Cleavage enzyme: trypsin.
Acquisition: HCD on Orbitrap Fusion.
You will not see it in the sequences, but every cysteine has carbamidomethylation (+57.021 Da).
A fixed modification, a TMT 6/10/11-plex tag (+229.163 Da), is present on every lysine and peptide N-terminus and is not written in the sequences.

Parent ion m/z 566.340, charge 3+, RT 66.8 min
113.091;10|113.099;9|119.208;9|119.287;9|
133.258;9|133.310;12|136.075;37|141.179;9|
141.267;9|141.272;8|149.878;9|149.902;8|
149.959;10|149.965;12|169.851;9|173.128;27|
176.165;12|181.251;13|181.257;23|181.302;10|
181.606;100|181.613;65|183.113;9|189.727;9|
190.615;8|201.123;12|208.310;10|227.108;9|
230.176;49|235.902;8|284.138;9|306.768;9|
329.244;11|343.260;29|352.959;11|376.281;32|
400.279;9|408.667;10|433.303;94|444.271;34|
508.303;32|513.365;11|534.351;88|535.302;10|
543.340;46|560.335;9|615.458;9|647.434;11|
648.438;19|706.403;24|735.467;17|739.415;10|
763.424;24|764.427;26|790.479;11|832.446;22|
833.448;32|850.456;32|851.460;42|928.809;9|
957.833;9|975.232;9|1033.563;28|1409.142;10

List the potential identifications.
VDVYGSLSLTGK (prob. 0.99)

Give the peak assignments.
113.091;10 unassigned|113.099;9 unassigned|119.208;9 unassigned|119.287;9 unassigned|
133.258;9 unassigned|133.310;12 unassigned|136.075;37 immonium Y|141.179;9 unassigned|
141.267;9 unassigned|141.272;8 unassigned|149.878;9 unassigned|149.902;8 unassigned|
149.959;10 unassigned|149.965;12 unassigned|169.851;9 unassigned|173.128;27 unassigned|
176.165;12 unassigned|181.251;13 unassigned|181.257;23 unassigned|181.302;10 unassigned|
181.606;100 unassigned|181.613;65 unassigned|183.113;9 unassigned|189.727;9 unassigned|
190.615;8 unassigned|201.123;12 unassigned|208.310;10 unassigned|227.108;9 unassigned|
230.176;49 unassigned|235.902;8 unassigned|284.138;9 unassigned|306.768;9 unassigned|
329.244;11 b(1)|343.260;29 unassigned|352.959;11 unassigned|376.281;32 y(1)|
400.279;9 unassigned|408.667;10 unassigned|433.303;94 y(2)|444.271;34 b(2)|
508.303;32 unassigned|513.365;11 unassigned|534.351;88 y(3)|535.302;10 unassigned|
543.340;46 b(3)|560.335;9 precursor-H2O³⁺|615.458;9 unassigned|647.434;11 y(4)|
648.438;19 unassigned|706.403;24 b(4)|735.467;17 unassigned|739.415;10 unassigned|
763.424;24 b(5)|764.427;26 unassigned|790.479;11 unassigned|832.446;22 b(6)-H2O|
833.448;32 unassigned|850.456;32 b(6)|851.460;42 unassigned|928.809;9 unassigned|
957.833;9 unassigned|975.232;9 unassigned|1033.563;28 unassigned|1409.142;10 unassigned

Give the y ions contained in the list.
y1, y2, y3 and y4.

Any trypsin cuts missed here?
No.